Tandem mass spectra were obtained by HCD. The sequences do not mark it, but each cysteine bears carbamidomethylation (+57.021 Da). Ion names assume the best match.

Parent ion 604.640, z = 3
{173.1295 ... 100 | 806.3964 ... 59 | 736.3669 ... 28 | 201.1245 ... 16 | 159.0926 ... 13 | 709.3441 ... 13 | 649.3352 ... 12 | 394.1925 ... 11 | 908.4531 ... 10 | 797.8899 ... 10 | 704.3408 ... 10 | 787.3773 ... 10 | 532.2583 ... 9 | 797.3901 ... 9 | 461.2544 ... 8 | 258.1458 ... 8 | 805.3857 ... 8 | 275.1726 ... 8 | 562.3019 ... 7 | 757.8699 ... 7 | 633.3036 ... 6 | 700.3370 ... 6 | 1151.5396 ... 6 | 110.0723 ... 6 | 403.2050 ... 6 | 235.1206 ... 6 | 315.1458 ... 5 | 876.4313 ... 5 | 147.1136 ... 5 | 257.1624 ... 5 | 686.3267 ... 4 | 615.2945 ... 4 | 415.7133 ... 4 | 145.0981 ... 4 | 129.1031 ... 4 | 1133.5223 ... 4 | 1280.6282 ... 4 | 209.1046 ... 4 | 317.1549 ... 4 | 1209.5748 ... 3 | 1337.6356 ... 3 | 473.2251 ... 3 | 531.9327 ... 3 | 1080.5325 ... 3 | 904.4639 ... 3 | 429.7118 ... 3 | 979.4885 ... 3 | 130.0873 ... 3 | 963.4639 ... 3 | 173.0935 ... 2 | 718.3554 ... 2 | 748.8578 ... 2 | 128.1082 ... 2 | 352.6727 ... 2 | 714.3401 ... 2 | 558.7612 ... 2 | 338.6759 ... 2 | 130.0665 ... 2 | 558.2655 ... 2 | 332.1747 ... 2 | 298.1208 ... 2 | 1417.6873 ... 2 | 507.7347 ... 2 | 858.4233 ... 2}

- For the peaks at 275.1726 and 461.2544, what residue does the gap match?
  Peak-to-peak difference 186.0818; matches tryptophan (W), residue mass 186.0793.

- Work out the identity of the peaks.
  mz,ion
173.1295,a2
806.3964,y15++
736.3669,y6
201.1245,b2
159.0926,immonium W
709.3441,y13++
649.3352,y5
908.4531,y8
797.8899,y15-NH3++
532.2583,y10-NH3++
797.3901,y15-H2O++
461.2544,y3
258.1458,y2-NH3
275.1726,y2
562.3019,y4
757.8699,y14++
633.3036,int. PPHAET
700.3370,y13-H2O++
110.0723,immonium H
235.1206,int. PH
315.1458,int. WQ
147.1136,y1
257.1624,y2-H2O
145.0981,int. TA-CO
129.1031,y1-H2O
1280.6282,y12
209.1046,int. HA
1209.5748,y11
1080.5325,y10
904.4639,b9
979.4885,y9
130.0873,y1-NH3
173.0935,int. TA
718.3554,y6-H2O
748.8578,y14-H2O++
332.1747,int. PPH
1417.6873,y13

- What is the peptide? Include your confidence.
  SLPPHAETATASSTWQK
Assignment confidence: 0.99

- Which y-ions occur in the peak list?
  y1, y2, y3, y4, y5, y6, y8, y9, y10, y11, y12, y13, y14 and y15.